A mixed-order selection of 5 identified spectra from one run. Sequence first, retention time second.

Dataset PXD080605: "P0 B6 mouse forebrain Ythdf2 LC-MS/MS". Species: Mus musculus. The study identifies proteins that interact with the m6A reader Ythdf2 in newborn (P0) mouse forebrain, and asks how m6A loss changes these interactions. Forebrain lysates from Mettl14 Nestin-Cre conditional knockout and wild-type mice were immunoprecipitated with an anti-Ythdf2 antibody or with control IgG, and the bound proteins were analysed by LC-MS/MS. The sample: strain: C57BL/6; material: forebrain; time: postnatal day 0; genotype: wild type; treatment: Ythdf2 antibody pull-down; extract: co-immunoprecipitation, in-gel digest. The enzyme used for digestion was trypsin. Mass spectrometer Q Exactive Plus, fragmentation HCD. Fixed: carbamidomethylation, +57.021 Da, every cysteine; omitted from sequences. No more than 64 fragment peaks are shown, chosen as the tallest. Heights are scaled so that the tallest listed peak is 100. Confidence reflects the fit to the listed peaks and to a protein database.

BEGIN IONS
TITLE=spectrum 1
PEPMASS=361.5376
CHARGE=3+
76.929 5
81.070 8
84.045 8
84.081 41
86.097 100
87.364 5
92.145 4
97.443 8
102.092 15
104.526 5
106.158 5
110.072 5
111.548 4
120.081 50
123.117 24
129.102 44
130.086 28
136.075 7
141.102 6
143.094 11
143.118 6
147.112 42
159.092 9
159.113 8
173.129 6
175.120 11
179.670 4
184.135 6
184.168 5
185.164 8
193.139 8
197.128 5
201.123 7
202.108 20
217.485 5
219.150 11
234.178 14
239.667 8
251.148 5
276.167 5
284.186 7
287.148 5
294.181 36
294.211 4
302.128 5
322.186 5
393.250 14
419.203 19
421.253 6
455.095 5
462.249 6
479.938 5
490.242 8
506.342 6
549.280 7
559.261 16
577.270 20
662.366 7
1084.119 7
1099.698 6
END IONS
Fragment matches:
ion	m/z
imm(K-NH3)	84.081
imm(L/I)	86.097
imm(F)	120.081
y1-H2O	129.102
y1-NH3	130.086
y1	147.112
internal SL-CO	173.129
y3 2+	197.128
internal SL	201.123
b2-NH3	287.148
y2	294.181
y3	393.250
b3	419.203
a4	462.249
b4	490.242
a5	549.280
b5-H2O	559.261
b5	577.270
Sequence: FRDASLVFK
Confidence: 99%
RT: 48.3 min

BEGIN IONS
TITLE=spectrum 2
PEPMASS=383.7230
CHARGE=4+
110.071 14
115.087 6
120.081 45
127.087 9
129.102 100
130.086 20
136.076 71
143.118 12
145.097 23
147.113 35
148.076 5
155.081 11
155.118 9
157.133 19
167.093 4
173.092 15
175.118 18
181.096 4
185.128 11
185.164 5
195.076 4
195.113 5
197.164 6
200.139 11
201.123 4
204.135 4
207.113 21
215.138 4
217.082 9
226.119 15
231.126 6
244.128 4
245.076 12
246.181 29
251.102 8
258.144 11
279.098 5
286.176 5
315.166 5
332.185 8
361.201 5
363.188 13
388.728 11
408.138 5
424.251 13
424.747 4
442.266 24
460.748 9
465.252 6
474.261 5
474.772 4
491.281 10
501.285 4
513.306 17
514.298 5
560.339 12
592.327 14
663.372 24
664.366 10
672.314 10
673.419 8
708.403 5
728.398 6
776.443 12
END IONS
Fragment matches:
ion	m/z
y1-H2O	129.102
y1-NH3	130.086
y1	147.113
y3-H2O 2+	173.092
internal AAT-H2O	226.119
internal AAT	244.128
y2-H2O	258.144
internal TAL	286.176
internal AAAT	315.166
y6 2+	332.185
y3	363.188
y7 2+	388.728
y8 2+	424.251
b4	442.266
y4-NH3	474.261
y9 2+	474.772
y4	491.281
y10-H2O 2+	501.285
b5	513.306
y5	592.327
y6	663.372
y7	776.443
Sequence: KLEAAATALATKSEK
Confidence: 99%
RT: 39.0 min

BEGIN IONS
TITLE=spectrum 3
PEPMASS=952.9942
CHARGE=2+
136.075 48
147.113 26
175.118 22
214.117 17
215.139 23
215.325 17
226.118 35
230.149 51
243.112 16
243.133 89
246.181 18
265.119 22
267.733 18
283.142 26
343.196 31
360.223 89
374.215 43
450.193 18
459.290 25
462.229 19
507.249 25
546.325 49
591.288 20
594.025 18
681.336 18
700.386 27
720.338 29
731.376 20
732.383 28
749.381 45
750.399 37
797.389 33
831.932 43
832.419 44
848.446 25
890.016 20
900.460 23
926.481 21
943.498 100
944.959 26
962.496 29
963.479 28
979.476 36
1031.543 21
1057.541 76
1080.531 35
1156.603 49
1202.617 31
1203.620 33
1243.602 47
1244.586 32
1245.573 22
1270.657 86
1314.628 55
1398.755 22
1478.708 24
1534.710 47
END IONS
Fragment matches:
ion	m/z
imm(Y)	136.075
y1	147.113
internal NV	214.117
a2	215.139
internal TK	230.149
b2	243.133
y2	246.181
internal YT	265.119
y3-NH3	343.196
y3	360.223
y4	459.290
b4	507.249
y5	546.325
b6-H2O	731.376
b6	749.381
y13 2+	750.399
y14 2+	831.932
b7	848.446
y8-NH3	926.481
y8	943.498
b8	962.496
y9	1057.541
y10	1156.603
y11	1270.657
y12	1398.755
Sequence: LEYTKNVNPNWSVNVK
Confidence: 99%
RT: 52.0 min

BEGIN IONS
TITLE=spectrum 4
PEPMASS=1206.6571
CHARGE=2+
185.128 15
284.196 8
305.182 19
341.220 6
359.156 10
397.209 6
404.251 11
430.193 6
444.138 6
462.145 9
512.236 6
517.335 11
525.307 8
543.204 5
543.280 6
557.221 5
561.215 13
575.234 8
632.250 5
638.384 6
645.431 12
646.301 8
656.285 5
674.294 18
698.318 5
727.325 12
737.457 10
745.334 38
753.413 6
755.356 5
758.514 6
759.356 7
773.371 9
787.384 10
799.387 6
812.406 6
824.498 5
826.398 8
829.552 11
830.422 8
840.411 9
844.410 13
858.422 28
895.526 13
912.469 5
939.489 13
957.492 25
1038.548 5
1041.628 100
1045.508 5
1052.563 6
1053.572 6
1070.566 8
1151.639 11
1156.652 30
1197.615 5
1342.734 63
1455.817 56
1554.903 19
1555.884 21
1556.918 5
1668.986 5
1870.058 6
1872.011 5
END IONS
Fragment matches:
ion	m/z
b2	185.128
b3	284.196
y3	305.182
b4	341.220
internal VGSD	359.156
internal PDAL	397.209
y4	404.251
y5	517.335
internal PDALK	525.307
b6	543.280
internal PDALKI	638.384
y6	645.431
b8-H2O	727.325
b8	745.334
y7	758.514
y8	829.552
a9	830.422
b9-H2O	840.411
b9	858.422
b10-H2O	939.489
b10	957.492
y10	1041.628
b11-H2O	1052.563
b11-H2O M+1	1053.572
b11	1070.566
y11	1156.652
y12	1342.734
y13	1455.817
y14	1554.903
y17	1870.058
Sequence: IAVGSDSDLVIWDPDALKIVSAK
Confidence: 99%
RT: 76.0 min

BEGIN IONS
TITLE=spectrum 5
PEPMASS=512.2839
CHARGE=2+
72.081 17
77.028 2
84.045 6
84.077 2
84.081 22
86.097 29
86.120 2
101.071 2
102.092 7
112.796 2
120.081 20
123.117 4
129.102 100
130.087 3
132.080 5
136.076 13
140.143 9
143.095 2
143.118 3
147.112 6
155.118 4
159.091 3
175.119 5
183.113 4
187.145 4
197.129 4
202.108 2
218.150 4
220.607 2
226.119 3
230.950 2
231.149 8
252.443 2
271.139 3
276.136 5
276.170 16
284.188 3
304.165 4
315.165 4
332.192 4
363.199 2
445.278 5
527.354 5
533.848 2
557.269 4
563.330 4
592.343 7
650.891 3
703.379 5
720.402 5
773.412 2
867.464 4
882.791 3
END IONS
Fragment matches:
ion	m/z
imm(E-H2O)	84.045
imm(K-NH3)	84.081
imm(L/I)	86.097
imm(F)	120.081
y1	175.119
b2	276.170
y2	304.165
b3	363.199
b6-NH3	703.379
b6	720.402
Sequence: KFSLFPER
Confidence: 90%
RT: 62.3 min